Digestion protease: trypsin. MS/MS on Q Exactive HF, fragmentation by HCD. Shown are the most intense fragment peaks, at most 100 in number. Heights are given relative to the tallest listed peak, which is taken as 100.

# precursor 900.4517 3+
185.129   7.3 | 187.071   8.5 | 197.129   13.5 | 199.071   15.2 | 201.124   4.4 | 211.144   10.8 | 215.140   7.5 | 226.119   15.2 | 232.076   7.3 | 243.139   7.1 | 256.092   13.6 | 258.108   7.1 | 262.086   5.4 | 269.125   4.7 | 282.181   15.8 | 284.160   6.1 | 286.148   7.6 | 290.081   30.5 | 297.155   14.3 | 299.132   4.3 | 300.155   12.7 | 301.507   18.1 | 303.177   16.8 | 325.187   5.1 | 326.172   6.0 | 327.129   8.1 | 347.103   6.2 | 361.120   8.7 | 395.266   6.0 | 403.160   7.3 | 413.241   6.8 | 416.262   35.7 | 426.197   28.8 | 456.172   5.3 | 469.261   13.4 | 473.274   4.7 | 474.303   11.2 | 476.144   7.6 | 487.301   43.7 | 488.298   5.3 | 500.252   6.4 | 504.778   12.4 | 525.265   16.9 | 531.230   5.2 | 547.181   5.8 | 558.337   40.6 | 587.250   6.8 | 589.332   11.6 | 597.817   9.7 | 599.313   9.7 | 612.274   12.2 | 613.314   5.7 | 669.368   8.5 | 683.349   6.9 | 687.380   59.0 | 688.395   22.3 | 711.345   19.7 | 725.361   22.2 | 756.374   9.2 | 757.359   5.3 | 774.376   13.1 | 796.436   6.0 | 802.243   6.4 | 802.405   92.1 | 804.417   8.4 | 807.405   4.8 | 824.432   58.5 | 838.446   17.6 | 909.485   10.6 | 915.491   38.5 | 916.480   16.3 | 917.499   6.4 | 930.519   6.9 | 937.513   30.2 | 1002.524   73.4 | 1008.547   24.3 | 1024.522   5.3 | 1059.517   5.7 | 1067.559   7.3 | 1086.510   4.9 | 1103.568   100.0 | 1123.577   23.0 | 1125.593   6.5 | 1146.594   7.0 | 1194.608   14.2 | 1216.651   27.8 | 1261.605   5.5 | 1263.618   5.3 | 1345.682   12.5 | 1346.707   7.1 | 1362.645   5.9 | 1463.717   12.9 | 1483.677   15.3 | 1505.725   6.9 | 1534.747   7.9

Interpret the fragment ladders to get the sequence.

The neutral mass calculated from the precursor m/z 900.4517 and charge 3+ is 2698.333 Da.

Reading from the C-terminal end, the y series starts at water plus a proton (19.018):
y2 303.177: +284.159 = a gap (could be Q + R, in either order)
y3 416.262: +113.085 = L/I
y4 487.301: +71.039 = A
y5 558.337: +71.036 = A
y6 687.380: +129.043 = E
y7 802.405: +115.025 = D
y8 915.491: +113.086 = L/I
y9 1002.524: +87.033 = S
y10 1103.568: +101.044 = T
y11 1216.651: +113.083 = L/I
y12 1345.682: +129.031 = E
y13 1505.725: +160.043 = C(+57.02)
Beyond the last y ion, up to the whole peptide (MH+): 1193.62 = residues left unassigned

b ladder, read from the N-terminal end, beginning with a proton (1.007):
b2 197.129: +196.122 = a gap (could be P + V, in either order)
b3 325.187: +128.058 = Q
b5 525.265: +200.078 = a gap (could be A + E, in either order)
b6 711.345: +186.080 = W
b7 824.432: +113.087 = L/I
b8 937.513: +113.081 = L/I
b9 1008.547: +71.034 = A
b10 1123.577: +115.030 = D
b11 1194.608: +71.031 = A
b13 1483.677: +289.069 = a gap (could be C(+57.02) + E, in either order)

Sequence with mass gaps: <gap 196.122>Q<gap 200.078>WLLADAC[Carbamidomethyl]ELTSLDEAAL<gap 284.159>. Mass does not tell L from I, so L stands for either.

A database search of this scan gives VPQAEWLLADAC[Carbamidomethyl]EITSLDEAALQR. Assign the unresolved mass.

Gap 196.122 -> VP (196.121)
Gap 200.078 -> AE (200.080)
Gap 284.159 -> QR (284.160)
The whole peptide comes to 2698.327 Da, against 2698.333 measured.

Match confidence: 98%
Peaks accounted for: internal LA 185.129 | internal AD 187.071 | b2 197.129 | internal SL 201.124 | internal IT 215.140 | internal PQ 226.119 | internal AC[Carbamidomethyl] 232.076 | internal ADA 258.108 | internal C[Carbamidomethyl]E-CO 262.086 | y2-NH3 286.148 | internal C[Carbamidomethyl]E 290.081 | internal PQA 297.155 | internal LAD 300.155 | y2 303.177 | b3 325.187 | internal DAC[Carbamidomethyl] 347.103 | internal AC[Carbamidomethyl]E 361.120 | internal LLAD 413.241 | y3 416.262 | internal PQAE 426.197 | internal DAC[Carbamidomethyl]E 476.144 | y4 487.301 | internal AEWL 500.252 | b5 525.265 | y5 558.337 | internal PQAEW 612.274 | y6-H2O 669.368 | a6 683.349 | y6 687.380 | b6 711.345 | internal PQAEWL 725.361 | a7 796.436 | y7 802.405 | b7-NH3 807.405 | b7 824.432 | y8 915.491 | b8 937.513 | y9 1002.524 | b9 1008.547 | y10 1103.568 | b10 1123.577 | b11 1194.608 | y11 1216.651 | y12 1345.682 | b13 1483.677 | y13 1505.725